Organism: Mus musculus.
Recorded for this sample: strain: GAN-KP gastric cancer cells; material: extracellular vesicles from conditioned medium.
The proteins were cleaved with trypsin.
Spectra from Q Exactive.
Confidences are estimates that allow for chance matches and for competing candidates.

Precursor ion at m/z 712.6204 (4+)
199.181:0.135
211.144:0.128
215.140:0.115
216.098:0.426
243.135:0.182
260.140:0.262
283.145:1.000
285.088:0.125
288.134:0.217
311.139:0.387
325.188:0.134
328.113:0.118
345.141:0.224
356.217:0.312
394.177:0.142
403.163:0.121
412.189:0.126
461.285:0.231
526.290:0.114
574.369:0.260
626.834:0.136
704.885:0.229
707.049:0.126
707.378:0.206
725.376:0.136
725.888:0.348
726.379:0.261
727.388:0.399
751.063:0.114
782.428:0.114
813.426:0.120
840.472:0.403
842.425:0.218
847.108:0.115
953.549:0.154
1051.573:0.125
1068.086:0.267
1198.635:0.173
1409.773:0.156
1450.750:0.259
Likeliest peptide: YFTWDPTRFPQPLNMLEHLASKR
Certainty: good, 90%
Runners-up: none in contention
Molecular formula: C132H195N35O34S
Mass error: +7.0 ppm
Matched intensity: 59%
Protein: Neutral alpha-glucosidase AB (Ganab, Q8BHN3)
Protein's organism: Mus musculus
Order taken from the database: Y1-F2, W4-D5, P6-Q11, P12-L13, N14-M15, A20-R23
Interpreted peaks:
ion	m/z
y(4)	461.285
y(5)	574.369
y(6)^2+	356.217
y(7)	840.472
y(8)	953.549
y(10)	1198.635
y(12)^2+	704.885
y(18)^2+	1068.086
b(2)	311.139
b(3)	412.189
b(3)-H2O	394.177
a(2)	283.145
int. PL	211.144
int. LE-CO	215.140
int. LE	243.135
int. TW-CO	260.140
int. TW	288.134
int. PLN	325.188
int. TWD	403.163
int. PTRFPQ	727.388